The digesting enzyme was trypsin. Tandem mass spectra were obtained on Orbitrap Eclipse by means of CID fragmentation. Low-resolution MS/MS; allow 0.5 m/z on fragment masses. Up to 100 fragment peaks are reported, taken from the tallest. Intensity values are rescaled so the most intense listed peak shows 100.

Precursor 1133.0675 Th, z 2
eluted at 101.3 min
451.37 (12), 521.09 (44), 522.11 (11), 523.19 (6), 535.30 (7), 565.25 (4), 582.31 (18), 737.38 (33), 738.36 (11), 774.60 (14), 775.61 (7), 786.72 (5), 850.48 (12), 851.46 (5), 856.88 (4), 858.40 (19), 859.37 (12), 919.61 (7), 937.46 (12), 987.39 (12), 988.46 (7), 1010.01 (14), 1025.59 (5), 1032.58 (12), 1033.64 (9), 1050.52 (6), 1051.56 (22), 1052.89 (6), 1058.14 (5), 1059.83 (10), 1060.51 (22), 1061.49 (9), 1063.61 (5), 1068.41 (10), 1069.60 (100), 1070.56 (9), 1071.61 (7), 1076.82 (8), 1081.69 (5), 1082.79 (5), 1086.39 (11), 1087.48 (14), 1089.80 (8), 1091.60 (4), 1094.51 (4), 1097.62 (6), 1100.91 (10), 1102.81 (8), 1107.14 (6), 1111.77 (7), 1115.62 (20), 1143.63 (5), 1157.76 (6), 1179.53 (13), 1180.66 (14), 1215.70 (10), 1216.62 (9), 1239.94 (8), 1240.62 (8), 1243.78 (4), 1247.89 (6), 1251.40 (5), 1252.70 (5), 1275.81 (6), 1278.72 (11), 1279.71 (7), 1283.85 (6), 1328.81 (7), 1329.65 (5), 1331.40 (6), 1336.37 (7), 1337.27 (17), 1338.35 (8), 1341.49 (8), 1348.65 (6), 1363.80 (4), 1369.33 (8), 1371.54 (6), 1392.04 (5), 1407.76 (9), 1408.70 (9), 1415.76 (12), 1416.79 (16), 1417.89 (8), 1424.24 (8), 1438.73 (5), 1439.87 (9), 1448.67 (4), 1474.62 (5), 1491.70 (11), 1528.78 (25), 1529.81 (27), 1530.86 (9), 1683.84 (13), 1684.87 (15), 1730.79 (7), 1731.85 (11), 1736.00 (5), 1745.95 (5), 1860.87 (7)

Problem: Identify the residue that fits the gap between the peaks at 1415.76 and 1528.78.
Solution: The residue mass of leucine or isoleucine (L/I) is 113.08, which matches the gap of 113.02.

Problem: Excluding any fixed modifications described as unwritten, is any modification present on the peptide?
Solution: Yes. To be listed: a TMTpro tag on the N-terminus.

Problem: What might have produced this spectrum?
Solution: (+304.21)-TESDLSIEVEFEYPFR
Match probability: 99%

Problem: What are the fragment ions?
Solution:
* 582.31 = y4
* 858.40 = y6 +FE
* 987.39 = y7 +E
* 1086.39 = y8 +V
* 1215.70 = y9 +E
* 1415.76 = y11 +SI
* 1528.78 = y12 +L
* 1730.79 = y14 +SD
* 535.30 = b2 +(+304.21)-TE
* 737.38 = b4 +SD
* 850.48 = b5 +L
* 937.46 = b6 +S
* 1050.52 = b7 +I
* 1179.53 = b8 +E
* 1278.72 = b9 +V
* 1407.76 = b10 +E
* 1683.84 = b12 +FE
* 565.25 = y4-NH3
* 1069.60 = y8-NH3
* 919.61 = b6-H2O
* 1032.58 = b7-H2O
* 738.36 = b4 iso1
* 851.46 = b5 iso1
* 859.37 = y6 iso1
* 988.46 = y7 iso1
* 1033.64 = b7-H2O iso1
* 1070.56 = y8-NH3 iso1
* 1216.62 = y9 iso1
* 1279.71 = b9 iso1
* 1408.70 = b10 iso1
* 1529.81 = y12 iso1
* 1684.87 = b12 iso1

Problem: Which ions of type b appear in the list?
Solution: b2, b4, b5, b6, b7, b8, b9, b10 and b12.

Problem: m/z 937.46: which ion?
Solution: The peak at m/z 937.46 is the ion b6, which here means the first 6 residues (TESDLS), charge 1+.